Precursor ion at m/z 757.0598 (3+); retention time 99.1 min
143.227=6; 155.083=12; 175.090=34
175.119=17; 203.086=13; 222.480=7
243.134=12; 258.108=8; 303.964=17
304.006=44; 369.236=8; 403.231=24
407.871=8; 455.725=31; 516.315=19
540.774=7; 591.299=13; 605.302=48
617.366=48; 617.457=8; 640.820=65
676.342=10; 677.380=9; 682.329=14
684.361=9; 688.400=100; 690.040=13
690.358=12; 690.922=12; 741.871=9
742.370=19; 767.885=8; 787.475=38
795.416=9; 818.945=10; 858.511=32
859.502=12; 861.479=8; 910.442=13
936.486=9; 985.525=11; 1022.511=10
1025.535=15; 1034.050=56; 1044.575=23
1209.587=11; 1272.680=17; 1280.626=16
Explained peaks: 175.119 -> y1 +R | 403.231 -> y3 +VE | 516.315 -> y4 +L | 617.366 -> y5 +T | 688.400 -> y6 +A | 787.475 -> y7 +V | 858.511 -> y8 +A | 1044.575 -> y10 +GE | 1272.680 -> y12 +DL | 818.945 -> y15^2 +NHL | 985.525 -> y18^2 +GYL | 1034.050 -> y19^2 +P | 203.086 -> b2 +MA | 1025.535 -> y19-NH3^2 | 175.090 -> a2 | 155.083 -> internal PG | 258.108 -> internal GEA | 682.329 -> internal PGYLNH
Proposed peptide: MAPGYLNHLDLGEAVATLVER
Reliability: 0.99
Modified residues: none; Chemical formula: C100H161N27O31S; Error: +0.1 ppm; Share of listed intensity explained: 51%; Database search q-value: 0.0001; Residues the ladder does not order: M1-A2, G4-L6, N7-L9, D10-L11, G12-E13, V19-E20

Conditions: The specimen is from Danio rerio. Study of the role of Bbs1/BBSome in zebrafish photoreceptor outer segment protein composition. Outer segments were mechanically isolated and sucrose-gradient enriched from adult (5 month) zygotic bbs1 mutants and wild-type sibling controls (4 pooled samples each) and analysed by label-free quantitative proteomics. Conditions of this sample: material: photoreceptor outer segments (retina); genotype: bbs1 knockout; time: adult, 5 months; extract: sucrose gradient enriched outer segments. The digesting enzyme was trypsin. MS instrument: Q Exactive HF | fragmentation: HCD.